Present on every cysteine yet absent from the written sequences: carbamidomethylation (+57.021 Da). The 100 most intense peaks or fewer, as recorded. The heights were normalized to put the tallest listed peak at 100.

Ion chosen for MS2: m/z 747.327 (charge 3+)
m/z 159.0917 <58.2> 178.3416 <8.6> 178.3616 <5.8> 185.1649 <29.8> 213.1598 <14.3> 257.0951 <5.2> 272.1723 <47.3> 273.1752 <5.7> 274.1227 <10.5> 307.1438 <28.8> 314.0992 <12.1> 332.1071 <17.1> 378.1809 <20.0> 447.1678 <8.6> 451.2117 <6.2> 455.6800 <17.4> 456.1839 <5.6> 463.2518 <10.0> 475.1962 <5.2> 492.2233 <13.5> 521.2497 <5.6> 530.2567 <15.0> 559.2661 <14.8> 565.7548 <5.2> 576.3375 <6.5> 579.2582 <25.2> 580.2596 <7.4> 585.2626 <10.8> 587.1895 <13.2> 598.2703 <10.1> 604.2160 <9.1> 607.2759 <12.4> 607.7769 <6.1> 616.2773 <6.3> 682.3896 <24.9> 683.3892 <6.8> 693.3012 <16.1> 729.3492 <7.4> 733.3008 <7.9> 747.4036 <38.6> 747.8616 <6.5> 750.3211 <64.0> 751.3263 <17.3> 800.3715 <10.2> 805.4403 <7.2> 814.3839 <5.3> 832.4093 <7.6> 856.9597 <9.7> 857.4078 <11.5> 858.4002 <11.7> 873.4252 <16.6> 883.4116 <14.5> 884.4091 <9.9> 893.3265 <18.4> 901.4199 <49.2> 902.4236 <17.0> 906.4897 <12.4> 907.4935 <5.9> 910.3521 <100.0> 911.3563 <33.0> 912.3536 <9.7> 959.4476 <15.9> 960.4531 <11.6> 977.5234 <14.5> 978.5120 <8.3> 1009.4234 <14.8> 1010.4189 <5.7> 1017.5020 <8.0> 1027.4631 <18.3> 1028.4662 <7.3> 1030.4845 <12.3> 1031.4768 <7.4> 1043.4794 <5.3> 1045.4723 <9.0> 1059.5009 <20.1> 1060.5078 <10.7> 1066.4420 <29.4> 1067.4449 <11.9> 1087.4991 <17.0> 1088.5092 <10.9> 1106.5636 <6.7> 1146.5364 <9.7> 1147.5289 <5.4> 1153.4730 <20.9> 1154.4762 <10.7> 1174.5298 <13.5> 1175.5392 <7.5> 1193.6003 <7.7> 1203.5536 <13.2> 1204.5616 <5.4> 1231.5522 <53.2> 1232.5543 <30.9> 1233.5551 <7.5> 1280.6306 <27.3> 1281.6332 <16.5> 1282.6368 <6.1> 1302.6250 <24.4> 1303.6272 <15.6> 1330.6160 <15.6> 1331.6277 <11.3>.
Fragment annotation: 910.35 (y8+) | 750.32 (y7+) | 159.09 (imm(W)) | 1231.55 (b11+) | 901.42 (b8+) | 911.36 (y8+ iso1) | 1232.55 (b11+ iso1) | 1066.44 (y10+) | 307.14 (y2+) | 579.26 (y5+) | 1302.63 (a12+) | 1153.47 (y11+) | 1059.50 (a9+) | 378.18 (y3+) | 893.33 (y8-NH3+) | 455.68 (y8++) | 751.33 (y7+ iso1) | 902.42 (b8+ iso1) | 1087.50 (b9+) | 873.43 (a8+) | 693.30 (y6+) | 1330.62 (b12+) | 1303.63 (a12+ iso1) | 559.27 (b4+) | 1009.42 (y9+) | 883.41 (b8-H2O+) | 1174.53 (b10+) | 492.22 (y4+) | 1203.55 (a11+) | 607.28 (b11-H2O++) | 1067.44 (y10+ iso1) | 1331.63 (b12+ iso1) | 1088.51 (b9+ iso1) | 1060.51 (a9+ iso1) | 1154.48 (y11+ iso1) | 274.12 (b2+) | 800.37 (b7+) | 884.41 (b8-H2O+ iso1) | 912.35 (y8+ iso2) | 1146.54 (a10+) | 447.17 (y8-NH3++) | 733.30 (y7-NH3+) | 1175.54 (b10+ iso1) | 1233.56 (b11+ iso2) | 580.26 (y5+ iso1) | 616.28 (b11++) | 451.21 (b8++) | 607.78 (b11-H2O++ iso1) | 1010.42 (y9+ iso1) | 456.18 (y8++ iso1) | 1204.56 (a11+ iso1) | 475.20 (y4-NH3+)
Sequence: LCERPSGTWSGVCGNSNACK
Estimated confidence: very high, 99%
Could also be: -
PTMs: only the fixed ones; Chemical formula: C89H142N30O32S3; Explained intensity: 63%; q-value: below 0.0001; Protein's organism: Arabidopsis thaliana; Measured neutral mass: 2238.959 Da; Residues whose order the peaks leave open: L1-C2, E3-R4, P5-G7, C19-K20

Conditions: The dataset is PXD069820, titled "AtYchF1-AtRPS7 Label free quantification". The sample was obtained from Arabidopsis thaliana. Sample details: material: whole seedlings; time: 11 days old. Proteolysis: trypsin. Precursors were fragmented using HCD; instrument: Orbitrap Fusion Lumos.